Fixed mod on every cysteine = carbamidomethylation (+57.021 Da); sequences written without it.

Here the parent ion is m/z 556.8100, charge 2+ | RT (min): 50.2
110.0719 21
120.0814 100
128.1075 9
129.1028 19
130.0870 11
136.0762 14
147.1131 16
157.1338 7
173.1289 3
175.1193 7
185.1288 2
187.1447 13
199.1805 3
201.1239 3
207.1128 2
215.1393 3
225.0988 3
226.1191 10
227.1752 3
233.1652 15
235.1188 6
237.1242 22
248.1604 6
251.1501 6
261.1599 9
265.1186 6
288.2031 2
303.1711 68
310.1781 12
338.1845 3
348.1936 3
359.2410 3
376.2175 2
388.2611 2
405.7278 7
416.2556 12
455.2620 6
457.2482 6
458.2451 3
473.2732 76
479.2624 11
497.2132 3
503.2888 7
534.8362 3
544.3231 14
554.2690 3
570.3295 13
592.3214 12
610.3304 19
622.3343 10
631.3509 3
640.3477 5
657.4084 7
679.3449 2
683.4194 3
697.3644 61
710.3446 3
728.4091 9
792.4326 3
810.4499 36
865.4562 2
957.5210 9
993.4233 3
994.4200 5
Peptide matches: {"[Acetyl]-LFLSHPQTK": "99%"}
Mods: acetylation on the N-terminus
Share of listed intensity explained: 76%
Cleavages seen: 8 of 8
Protein: Hemoglobin subunit zeta (HBZ, P02008)
Position in protein: 33-41
Species: Homo sapiens
Order taken from the database: none
Marked peaks:
110.0719: imm. H
120.0814: imm. F
128.1075: a1
129.1028: y1-H2O
130.0870: y1-NH3
147.1131: y1
173.1289: internal LS-CO
201.1239: internal LS
225.0988: internal SH
226.1191: internal PQ
233.1652: internal FL-CO
235.1188: internal HP
248.1604: y2
261.1599: internal FL
303.1711: b2
338.1845: internal LSH
348.1936: internal FLS
376.2175: y3
388.2611: a3
405.7278: y7^2
416.2556: b3
455.2620: y4-H2O
473.2732: y4
479.2624: y8^2
503.2888: b4
592.3214: y5-H2O
610.3304: y5
622.3343: b5-H2O
640.3477: b5
697.3644: y6
792.4326: y7-H2O
810.4499: y7
865.4562: b7
957.5210: y8

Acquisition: Sample from Homo sapiens. Digest: trypsin. Frag. method: HCD.